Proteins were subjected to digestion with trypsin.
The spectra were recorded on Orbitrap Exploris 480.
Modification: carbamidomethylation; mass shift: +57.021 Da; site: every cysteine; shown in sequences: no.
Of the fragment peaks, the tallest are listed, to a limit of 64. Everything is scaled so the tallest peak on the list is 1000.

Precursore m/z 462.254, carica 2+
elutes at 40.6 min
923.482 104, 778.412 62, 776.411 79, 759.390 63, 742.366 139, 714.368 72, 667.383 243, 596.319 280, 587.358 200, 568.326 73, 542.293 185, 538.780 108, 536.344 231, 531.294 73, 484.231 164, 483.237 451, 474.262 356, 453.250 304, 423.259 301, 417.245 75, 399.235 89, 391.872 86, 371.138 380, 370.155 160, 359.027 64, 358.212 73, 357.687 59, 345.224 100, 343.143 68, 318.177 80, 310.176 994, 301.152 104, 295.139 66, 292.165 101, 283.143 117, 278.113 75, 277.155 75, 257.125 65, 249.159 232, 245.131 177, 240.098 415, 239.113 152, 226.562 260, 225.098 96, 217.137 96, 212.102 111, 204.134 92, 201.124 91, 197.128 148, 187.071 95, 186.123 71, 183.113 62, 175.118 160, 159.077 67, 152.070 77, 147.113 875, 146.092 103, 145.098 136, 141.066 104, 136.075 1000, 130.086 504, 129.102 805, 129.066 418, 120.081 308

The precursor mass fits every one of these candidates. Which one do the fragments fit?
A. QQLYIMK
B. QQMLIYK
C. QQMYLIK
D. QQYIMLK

The answer is B, QQMLIYK. Matched b and y ion counts: 3 for A, 6 for B, 4 for C and 3 for D.

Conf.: 0.99
Marked peaks: Y immonium 136.075; y2 310.176; y1 147.113; y1-H2O 129.102; y1-NH3 130.086; b4-H2O 483.237; b2-NH3 240.098; b3-NH3 371.138; parent-H2O²⁺ 453.250; y3 423.259; b5-H2O 596.319; y5 667.383; int. IY-CO 249.159; y4 536.344; int. ML 245.131; b3-H2O 370.155; b2-H2O 239.113; y2-H2O 292.165; int. ML-CO 217.137; int. IY 277.155; int. MLI 358.212; b2 257.125; b6-H2O 759.390; y6-NH3 778.412